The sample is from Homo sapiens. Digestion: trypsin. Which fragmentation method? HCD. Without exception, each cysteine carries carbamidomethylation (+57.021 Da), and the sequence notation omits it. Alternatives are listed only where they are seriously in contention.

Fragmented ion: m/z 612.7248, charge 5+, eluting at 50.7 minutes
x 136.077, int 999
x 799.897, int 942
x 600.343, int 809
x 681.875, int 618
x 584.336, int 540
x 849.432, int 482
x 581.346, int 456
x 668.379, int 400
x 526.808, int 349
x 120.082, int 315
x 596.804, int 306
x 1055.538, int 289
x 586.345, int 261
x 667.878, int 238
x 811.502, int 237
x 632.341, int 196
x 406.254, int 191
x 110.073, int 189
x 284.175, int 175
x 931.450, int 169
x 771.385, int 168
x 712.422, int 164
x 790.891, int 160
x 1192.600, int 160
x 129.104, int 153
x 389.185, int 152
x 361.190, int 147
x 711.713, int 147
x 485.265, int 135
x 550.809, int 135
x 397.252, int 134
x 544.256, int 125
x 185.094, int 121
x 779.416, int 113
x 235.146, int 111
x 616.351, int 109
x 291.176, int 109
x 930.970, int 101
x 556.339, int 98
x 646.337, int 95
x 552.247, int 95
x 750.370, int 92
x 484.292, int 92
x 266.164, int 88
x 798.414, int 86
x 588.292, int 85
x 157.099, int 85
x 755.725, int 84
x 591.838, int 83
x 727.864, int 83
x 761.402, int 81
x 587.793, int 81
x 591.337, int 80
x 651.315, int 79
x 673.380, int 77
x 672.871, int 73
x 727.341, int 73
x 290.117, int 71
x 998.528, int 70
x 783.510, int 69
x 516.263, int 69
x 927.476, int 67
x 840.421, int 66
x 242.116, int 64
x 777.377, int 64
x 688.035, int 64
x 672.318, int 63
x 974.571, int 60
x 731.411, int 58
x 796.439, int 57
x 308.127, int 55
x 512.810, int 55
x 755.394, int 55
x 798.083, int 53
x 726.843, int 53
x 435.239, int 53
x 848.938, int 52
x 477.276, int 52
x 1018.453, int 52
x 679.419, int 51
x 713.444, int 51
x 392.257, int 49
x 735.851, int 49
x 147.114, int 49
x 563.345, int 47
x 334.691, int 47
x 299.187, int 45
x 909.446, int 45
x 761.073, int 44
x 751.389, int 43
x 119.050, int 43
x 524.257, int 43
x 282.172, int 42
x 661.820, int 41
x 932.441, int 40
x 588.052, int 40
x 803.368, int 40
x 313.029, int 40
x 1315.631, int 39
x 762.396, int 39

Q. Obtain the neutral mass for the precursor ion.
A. By the relation M = (m/z − 1.00728) × 5, M is 3058.588 Da.

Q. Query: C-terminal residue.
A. Lysine, written K.

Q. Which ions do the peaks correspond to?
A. y1+ +K (147.114) | y2+ +H (284.175) | y4+ +SL (484.292) | y5+ +P (581.346) | y5++ (291.176) | y6+ +S (668.379) | y6++ (334.691) | y7+ +Q (796.439) | y8+ +M (927.476) | y10+ +GA (1055.538) | y11+ +H (1192.600) | y11++ (596.804) | y12++ +V (646.337) | y13++ +Y (727.864) | y14++ +S (771.385) | y15++ +G (799.897) | y16++ +V (849.432) | y17++ +Y (930.970) | y21+++ (750.370) | b3+ +RAA (299.187) | b4+ +W (485.265) | b5+ +V (584.336) | b7+ +KV (811.502) | b7++ (406.254) | b10++ +PSG (526.808) | b11++ +F (600.343) | b12++ +Y (681.875) | b13++ +V (731.411) | b19+++ (688.035) | b20+++ +A (711.713) | b21+++ +M (755.394) | b22+++ +Q (798.083) | y1-H2O+ (129.104) | y2-H2O+ (266.164) | y5-H2O++ (282.172) | y7-NH3+ (779.416) | y11-H2O++ (587.793) | y11-NH3++ (588.292) | y15-H2O++ (790.891) | y16-H2O++ (840.421) | b11-H2O++ (591.337) | b12-H2O++ (672.871) | a5+ (556.339) | a7+ (783.510) | internal-VG (157.099) | internal-PS (185.094) | internal-PSG (242.116) | internal-GSY-H2O (290.117) | internal-GSY (308.127) | internal-PSGF (389.185) | internal-PSLH (435.239) | internal-PSGFY (552.247) | internal-PSGFYV (651.315) | Imm-H (110.073) | Imm-F (120.082) | Imm-Y (136.077) | b11-H2O++ isotope (591.838) | b21+++ isotope (755.725) | b22+++ isotope (798.414)

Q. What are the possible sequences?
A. RAAWVKVPSGFYVGSYVHGAMQSPSLHK
Reliability: 99%
Next best: nothing close

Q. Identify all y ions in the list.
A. y1, y2, y4, y5, y6, y7, y8, y10, y11, y12, y13, y14, y15, y16, y17 and y21.